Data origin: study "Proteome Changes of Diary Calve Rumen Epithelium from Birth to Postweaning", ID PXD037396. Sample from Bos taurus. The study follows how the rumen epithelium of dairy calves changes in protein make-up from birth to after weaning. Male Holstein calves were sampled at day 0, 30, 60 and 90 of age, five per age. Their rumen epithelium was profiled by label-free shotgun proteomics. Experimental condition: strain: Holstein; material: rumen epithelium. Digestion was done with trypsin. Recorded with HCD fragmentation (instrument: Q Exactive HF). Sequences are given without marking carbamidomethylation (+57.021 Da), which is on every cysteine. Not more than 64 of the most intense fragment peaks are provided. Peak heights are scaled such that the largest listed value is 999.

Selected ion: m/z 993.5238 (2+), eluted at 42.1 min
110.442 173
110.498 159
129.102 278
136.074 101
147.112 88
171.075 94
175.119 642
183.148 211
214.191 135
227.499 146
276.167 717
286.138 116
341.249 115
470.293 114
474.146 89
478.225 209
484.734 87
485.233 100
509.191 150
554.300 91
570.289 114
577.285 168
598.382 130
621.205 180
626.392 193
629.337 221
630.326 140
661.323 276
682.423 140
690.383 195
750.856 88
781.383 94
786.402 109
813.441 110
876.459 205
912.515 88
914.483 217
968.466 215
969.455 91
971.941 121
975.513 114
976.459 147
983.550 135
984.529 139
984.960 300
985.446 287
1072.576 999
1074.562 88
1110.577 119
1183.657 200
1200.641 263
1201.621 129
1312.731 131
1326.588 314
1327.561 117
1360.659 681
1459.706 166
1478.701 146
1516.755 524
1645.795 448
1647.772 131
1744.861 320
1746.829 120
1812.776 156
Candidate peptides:
#1 KIVEGVCQPVWLVSDTR - almost certain
Modifications: only the fixed ones; Formula: C88H144N24O26S; Bonds covered: 13 of 16; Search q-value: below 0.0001; From protein: Phosphomevalonate kinase (PMVK, Q2KIU2); Location: 94-110; Precursor neutral mass: 1985.033 Da; Order not fixed by the main ion series: K1-I2, G5-V6, S14-D15
Explained peaks: y_1+ at 175.119, a_2+ at 214.191, y_2+ at 276.167, int(VEG) at 286.138, b_3+ at 341.249, b_4+ at 470.293, y_4+ at 478.225, y_5+ at 577.285, b_6+ at 626.392, y_6+ at 690.383, b_7+ at 786.402, y_7+ at 876.459, b_8+ at 914.483, y_8+ at 975.513, p-H2O++ at 984.529, y_9+ at 1072.576, b_10+ at 1110.577, y_10+ at 1200.641, y_11+ at 1360.659, y_13+ at 1516.755, y_14+ at 1645.795, y_15+ at 1744.861